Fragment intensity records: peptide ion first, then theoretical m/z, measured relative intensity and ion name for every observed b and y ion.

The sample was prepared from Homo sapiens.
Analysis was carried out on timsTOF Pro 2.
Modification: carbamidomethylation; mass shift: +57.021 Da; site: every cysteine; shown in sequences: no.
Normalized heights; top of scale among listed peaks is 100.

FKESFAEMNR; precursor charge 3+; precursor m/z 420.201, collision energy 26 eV
289.162	73	y2
384.179	51	y6++
405.213	14	b3
420.200	90	b7++
420.202	54	y3
492.245	31	b4
549.245	100	y4
620.282	86	y5
639.314	31	b5
710.351	17	b6

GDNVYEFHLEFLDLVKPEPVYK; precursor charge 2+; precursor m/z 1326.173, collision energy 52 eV
506.297	75	y4
549.230	100	b5
678.273	20	b6
732.393	18	y6
860.488	68	y7
962.400	18	b8
1072.640	20	y9
1187.667	73	y10
1204.527	38	b10

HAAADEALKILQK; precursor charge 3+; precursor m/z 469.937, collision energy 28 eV
209.103	42	b2
275.171	37	y2
280.140	8	b3
315.221	18	y5++
351.178	9	b4
371.763	37	y6++
388.255	17	y3
407.281	26	y7++
466.204	46	b5
471.803	41	y8++
501.340	45	y4
510.777	28	b10++
567.319	37	b11++
595.247	100	b6
629.434	31	y5
666.284	81	b7
742.519	8	y6
779.368	17	b8
813.556	43	y7
1057.625	23	y9
1128.662	16	y10

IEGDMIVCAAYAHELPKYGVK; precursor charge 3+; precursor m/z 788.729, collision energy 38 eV
243.134	66	b2
300.155	77	b3
303.203	87	y3
415.182	56	b4
466.266	68	y4
467.274	44	y8++
535.803	89	y9++
546.223	69	b5
652.854	37	y11++
659.307	76	b6
688.372	74	y12++
691.414	79	y6
723.891	65	y13++
803.906	37	y14++
804.498	39	y7
853.440	85	y15++
909.982	100	y16++
918.406	82	b8
933.540	44	y8
975.502	39	y17++
1061.527	87	y19++
1070.599	82	y9
1126.048	81	y20++
1141.636	47	y10
1304.700	61	y11
1431.640	32	b13
1446.774	60	y13
1606.805	35	y14

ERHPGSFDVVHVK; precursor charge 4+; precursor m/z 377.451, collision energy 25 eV
286.151	27	b2
383.240	100	y3
406.196	15	b7++
423.210	91	b3
463.709	74	b8++
577.284	47	b5
664.316	30	b6
696.404	15	y6
926.411	31	b8
1124.548	59	b10

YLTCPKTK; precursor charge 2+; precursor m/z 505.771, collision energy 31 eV
248.160	4	y2
277.155	14	b2
376.255	22	y3
378.202	10	b3
473.308	96	y4
633.339	64	y5
635.286	19	b5
734.387	100	y6
847.471	16	y7

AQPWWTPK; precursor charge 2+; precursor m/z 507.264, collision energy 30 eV
244.166	100	y2
297.156	67	b3
345.213	93	y3
531.293	66	y4
717.372	79	y5
814.425	64	y6

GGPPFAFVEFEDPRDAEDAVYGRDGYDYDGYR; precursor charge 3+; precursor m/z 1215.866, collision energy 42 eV
673.294	17	y5
750.313	58	y12++
773.398	100	b8
1008.406	15	y8
1177.009	66	y20++
1293.579	17	b12
1661.759	72	b15

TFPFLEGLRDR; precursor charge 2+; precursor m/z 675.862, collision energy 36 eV
249.123	82	b2
290.146	100	y2
606.329	56	b5
616.353	33	y5
745.395	80	y6
858.479	15	y7
1005.548	17	y8
1061.578	58	b9
1102.600	20	y9
1176.605	70	b10

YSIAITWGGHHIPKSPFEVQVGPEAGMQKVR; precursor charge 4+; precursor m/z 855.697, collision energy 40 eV
251.103	19	b2
364.187	21	b3
402.282	21	y3
435.224	17	b4
508.271	75	y9++
536.782	18	y10++
548.308	34	b5
586.316	49	y11++
650.346	100	y12++
661.381	23	y5
789.440	23	y7
824.933	22	b15++
886.462	76	y16++
929.978	54	y17++
946.994	24	b17++
994.025	45	y18++
1011.515	16	b18++
1015.535	8	y9
1042.552	34	y19++
1061.049	9	b19++
1072.557	28	y10
1099.094	40	y20++
1125.079	82	b20++
1171.625	40	y11
1293.174	19	y24++
1299.684	8	y12
1398.752	19	y13
1436.737	24	y26++

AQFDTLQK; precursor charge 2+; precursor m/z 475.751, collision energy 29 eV
275.171	86	y2
347.171	41	b3
388.255	34	y3
489.303	16	y4
604.330	80	y5
751.398	100	y6
879.457	67	y7

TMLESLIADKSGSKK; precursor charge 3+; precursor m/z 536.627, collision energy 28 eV
233.095	18	b2
346.180	25	b3
419.261	19	y4
506.293	36	y5
567.330	100	y11++
631.851	21	y12++
634.388	48	y6
675.338	19	b6
688.393	40	y13++
749.415	16	y7
753.913	33	y14++
820.452	24	y8
933.536	23	y9
1046.620	17	y10
1133.652	34	y11

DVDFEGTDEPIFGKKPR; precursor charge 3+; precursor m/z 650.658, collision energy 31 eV
215.103	31	b2
272.172	37	y2
330.130	54	b3
400.267	12	y3
471.798	37	y8++
528.362	10	y4
536.319	43	y9++
585.383	10	y5
593.833	27	y10++
606.241	10	b5
644.356	34	y11++
663.262	10	b6
672.867	59	y12++
732.452	43	y6
737.388	100	y13++
810.923	45	y14++
845.536	43	y7
868.436	58	y15++
917.970	74	y16++
942.588	49	y8
1071.631	11	y9
1186.658	10	y10
1344.727	47	y12

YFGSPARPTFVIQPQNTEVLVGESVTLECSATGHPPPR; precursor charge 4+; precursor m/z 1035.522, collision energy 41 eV
466.277	46	y4
612.314	56	b11++
977.484	100	b9
1053.536	62	y20++
1168.581	40	y22++
1225.603	33	y23++
1338.158	71	y25++
1402.188	36	y26++
1464.763	36	b13